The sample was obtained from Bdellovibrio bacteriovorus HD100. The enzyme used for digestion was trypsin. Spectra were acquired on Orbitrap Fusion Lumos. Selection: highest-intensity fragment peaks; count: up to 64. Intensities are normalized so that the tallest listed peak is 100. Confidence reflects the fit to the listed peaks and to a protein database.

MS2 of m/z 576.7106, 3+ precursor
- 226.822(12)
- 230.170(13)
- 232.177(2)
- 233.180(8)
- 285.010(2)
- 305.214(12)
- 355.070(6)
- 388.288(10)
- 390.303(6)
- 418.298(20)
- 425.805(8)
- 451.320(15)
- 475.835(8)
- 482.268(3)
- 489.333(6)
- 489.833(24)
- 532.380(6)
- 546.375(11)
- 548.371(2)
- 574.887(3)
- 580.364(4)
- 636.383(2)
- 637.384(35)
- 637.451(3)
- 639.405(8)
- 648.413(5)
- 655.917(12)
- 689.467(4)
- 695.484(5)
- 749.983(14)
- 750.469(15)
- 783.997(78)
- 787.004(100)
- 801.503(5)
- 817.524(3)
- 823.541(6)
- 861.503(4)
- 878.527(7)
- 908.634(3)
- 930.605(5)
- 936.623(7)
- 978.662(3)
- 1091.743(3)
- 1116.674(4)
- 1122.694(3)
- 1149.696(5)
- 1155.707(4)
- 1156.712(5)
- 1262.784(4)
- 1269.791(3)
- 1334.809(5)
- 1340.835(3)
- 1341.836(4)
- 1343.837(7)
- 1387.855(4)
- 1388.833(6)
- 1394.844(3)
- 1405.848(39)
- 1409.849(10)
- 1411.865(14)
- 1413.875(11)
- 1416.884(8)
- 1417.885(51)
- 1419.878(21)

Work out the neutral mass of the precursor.
Multiplying (m/z − 1.00728) by 3 gives a neutral mass of 1727.110 Da.

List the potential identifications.
1) [TMTpro]-LK[TMTpro]QIGEK[TMTpro] 90%
2) [TMTpro]-LK[TMTpro]QLGEK[TMTpro] 10%

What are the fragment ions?
305.214 = cleaved tag; 390.303 = a1; 418.298 = b1; 425.805 = b2 2+; 451.320 = y1; 489.833 = b3 2+; 546.375 = b4 2+; 574.887 = b5 2+; 580.364 = y2; 637.384 = y3; 639.405 = b6 2+; 655.917 = y6 2+; 750.469 = y4; 861.503 = y5-NH3; 878.527 = y5; 978.662 = b3; 1091.743 = b4

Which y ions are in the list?
y1, y2, y3, y4, y5 and y6.